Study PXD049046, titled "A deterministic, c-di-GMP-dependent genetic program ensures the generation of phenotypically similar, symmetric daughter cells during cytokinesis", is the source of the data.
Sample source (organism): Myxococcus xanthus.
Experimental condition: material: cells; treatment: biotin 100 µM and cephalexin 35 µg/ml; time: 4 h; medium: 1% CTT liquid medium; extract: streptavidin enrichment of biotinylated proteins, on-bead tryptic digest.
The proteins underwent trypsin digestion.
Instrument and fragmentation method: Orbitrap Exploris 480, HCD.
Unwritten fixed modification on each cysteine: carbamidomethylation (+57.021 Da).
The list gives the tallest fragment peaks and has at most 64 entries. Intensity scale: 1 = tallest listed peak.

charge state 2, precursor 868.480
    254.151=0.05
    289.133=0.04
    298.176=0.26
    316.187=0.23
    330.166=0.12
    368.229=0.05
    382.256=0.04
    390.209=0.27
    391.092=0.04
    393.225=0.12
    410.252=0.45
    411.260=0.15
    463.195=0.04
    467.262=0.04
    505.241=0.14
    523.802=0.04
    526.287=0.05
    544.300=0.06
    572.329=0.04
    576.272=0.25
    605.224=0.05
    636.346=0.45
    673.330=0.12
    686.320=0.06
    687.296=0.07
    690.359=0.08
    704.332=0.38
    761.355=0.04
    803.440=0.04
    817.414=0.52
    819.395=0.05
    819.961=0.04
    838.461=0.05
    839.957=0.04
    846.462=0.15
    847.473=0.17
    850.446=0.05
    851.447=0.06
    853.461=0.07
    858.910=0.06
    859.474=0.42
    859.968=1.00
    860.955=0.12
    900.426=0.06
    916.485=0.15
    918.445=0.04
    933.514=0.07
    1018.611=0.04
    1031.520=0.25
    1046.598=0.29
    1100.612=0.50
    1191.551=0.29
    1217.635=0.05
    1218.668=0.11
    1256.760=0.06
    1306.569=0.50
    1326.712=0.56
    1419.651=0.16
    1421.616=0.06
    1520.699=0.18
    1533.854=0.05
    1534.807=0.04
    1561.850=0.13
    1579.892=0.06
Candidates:
1) PGVRPEPTVLPLSSMR (99%)
Modified residues: none | Backbone bonds with an ion: 8 of 15 | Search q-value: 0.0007 | Protein match: Acetyltransferase component of pyruvate dehydrogenase complex (pdhC, Q1D8Y6) | Precursor neutral mass: 1734.945 Da | Cleavage: one end was not made by the enzyme
Fragment ions: 690.359 = y6 | 803.440 = y7 | 1100.612 = y10 | 1326.712 = y12 | 819.961 = y15(2+) | 254.151 = b3 | 410.252 = b4 | 636.346 = b6 | 933.514 = b9 | 467.262 = b9(2+) | 1046.598 = b10 | 523.802 = b10(2+) | 572.329 = b11(2+) | 1561.850 = b15 | 289.133 = y2-NH3 | 463.195 = y4-NH3 | 576.272 = y5-NH3 | 673.330 = y6-NH3 | 393.225 = b4-NH3 | 817.414 = b8-NH3 | 916.485 = b9-NH3 | 382.256 = a4 | 1533.854 = a15 | 859.474 = precursor-H2O(2+) | 859.968 = precursor-NH3(2+) | 298.176 = internal-PTV | 411.260 = internal-PTVL